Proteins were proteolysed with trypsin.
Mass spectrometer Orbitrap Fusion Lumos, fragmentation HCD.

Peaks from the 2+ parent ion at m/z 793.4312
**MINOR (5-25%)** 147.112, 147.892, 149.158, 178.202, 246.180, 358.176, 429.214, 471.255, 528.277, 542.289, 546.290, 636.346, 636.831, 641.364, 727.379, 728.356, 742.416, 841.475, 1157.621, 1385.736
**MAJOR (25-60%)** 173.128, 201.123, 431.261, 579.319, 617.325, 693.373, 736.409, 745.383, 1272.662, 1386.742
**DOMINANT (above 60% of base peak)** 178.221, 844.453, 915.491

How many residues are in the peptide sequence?
Residues: 14.

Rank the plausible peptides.
TVLDK(gg)AVQADGQVK
Est. probability: 99%

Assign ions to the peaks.
m/z 147.11: y_1
m/z 173.13: a_2
m/z 201.12: b_2
m/z 246.18: y_2
m/z 431.26: y_4
m/z 471.26: internal LDK(gg)
m/z 528.28: y_5-H2O
m/z 542.29: internal LDK(gg)A
m/z 546.29: y_5
m/z 579.32: y_10^2
m/z 617.33: y_6
m/z 636.83: y_11^2
m/z 693.37: y_12^2
m/z 727.38: y_7-H2O
m/z 728.36: y_7-NH3
m/z 742.42: b_6
m/z 745.38: y_7
m/z 841.48: b_7
m/z 844.45: y_8
m/z 915.49: y_9
m/z 1157.62: y_10
m/z 1272.66: y_11
m/z 1385.74: y_12
m/z 1386.74: y_12 M+1

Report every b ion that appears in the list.
b2, b6 and b7.

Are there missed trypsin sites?
Missed cleavages: none.